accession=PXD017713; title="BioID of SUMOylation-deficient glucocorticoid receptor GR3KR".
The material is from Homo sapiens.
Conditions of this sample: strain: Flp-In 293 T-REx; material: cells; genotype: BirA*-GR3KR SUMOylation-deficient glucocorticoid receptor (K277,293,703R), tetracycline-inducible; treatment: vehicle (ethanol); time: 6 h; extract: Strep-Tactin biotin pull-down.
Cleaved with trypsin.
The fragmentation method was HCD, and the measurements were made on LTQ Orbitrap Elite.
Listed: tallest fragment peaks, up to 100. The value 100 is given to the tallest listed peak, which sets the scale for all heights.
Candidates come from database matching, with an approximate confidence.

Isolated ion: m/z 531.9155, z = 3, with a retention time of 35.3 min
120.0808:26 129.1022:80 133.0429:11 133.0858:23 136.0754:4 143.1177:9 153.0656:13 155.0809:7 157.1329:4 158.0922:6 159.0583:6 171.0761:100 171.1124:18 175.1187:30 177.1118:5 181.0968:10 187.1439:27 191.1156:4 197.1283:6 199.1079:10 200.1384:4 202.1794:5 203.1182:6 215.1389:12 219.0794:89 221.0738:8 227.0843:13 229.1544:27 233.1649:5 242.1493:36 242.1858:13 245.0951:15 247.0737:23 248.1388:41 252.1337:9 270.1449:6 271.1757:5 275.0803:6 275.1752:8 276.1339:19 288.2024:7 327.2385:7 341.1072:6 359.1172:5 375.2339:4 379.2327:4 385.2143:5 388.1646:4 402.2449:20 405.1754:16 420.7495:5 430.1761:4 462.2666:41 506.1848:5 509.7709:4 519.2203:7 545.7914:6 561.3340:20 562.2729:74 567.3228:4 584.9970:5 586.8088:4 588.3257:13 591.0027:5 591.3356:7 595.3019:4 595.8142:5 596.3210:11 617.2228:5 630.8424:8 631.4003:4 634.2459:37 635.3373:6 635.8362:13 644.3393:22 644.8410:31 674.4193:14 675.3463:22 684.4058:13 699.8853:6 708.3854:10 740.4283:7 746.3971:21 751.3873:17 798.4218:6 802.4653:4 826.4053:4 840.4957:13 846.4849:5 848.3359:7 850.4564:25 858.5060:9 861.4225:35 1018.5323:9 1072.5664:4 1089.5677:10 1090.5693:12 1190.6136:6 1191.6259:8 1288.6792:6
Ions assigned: y4 = 562.2729, a2 = 248.1388, b5 = 634.2459, y7 = 861.4225, y1 = 175.1187, imm F = 120.0808, y6 = 746.3971, y3 = 402.2449, b2 = 276.1339, b3 = 405.1754, imm C(cam) = 133.0429, b4 = 519.2203, y2 = 288.2024, b7 = 848.3359, int END-18 = 341.1072, y1-17 = 158.0922, b5-17 = 617.2228, y2-17 = 271.1757, int FEND = 506.1848, y3-17 = 385.2143, int END = 359.1172, int LC[Carbamidomethyl]N = 388.1646
Suggested sequence: [Carbamidomethyl]-AFENDVDALC[Carbamidomethyl]NLR [0.70] / other [0.30]